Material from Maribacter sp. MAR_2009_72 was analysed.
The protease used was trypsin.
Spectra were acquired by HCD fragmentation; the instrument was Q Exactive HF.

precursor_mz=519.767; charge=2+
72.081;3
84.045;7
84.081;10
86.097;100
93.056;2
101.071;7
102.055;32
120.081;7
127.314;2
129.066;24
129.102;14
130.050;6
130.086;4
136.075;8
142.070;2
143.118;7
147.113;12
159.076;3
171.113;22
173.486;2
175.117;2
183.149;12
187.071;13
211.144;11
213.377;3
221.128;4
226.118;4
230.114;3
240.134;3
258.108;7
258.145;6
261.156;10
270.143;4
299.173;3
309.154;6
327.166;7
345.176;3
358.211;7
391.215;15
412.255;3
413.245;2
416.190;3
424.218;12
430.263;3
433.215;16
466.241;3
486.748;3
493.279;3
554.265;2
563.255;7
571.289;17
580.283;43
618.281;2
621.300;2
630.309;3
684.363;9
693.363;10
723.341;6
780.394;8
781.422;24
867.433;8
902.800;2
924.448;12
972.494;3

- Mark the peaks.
  y1 +K = 147.113 | y2 +N = 261.156 | y3 +Y = 424.218 | y4 +F = 571.289 | y5 +L = 684.363 | y6 +P = 781.422 | y6++ = 391.215 | b2 +AG = 129.066 | b3 +E = 258.108 | y1-H2O = 129.102 | y1-NH3 = 130.086 | y4-NH3 = 554.265 | a2 = 101.071 | a3 = 230.114 | int GE-CO = 159.076 | int PL-CO = 183.149 | int GE = 187.071 | int PL = 211.144 | int PLF = 358.211 | imm(E-H2O) = 84.045 | imm(K-NH3) = 84.081 | imm(L/I) = 86.097 | imm(E) = 102.055 | imm(F) = 120.081 | imm(Y) = 136.075

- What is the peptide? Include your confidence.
  1) AGEPLFYNK	near certain

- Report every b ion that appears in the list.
  b2 and b3.

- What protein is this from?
  Na(+)-translocating NADH-quinone reductase subunit A (nqrA, A0ABY0U1D7, Maribacter dokdonensis), residues 56 to 64 (shared; other genes: 1).

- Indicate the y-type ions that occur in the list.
  y1, y2, y3, y4, y5 and y6.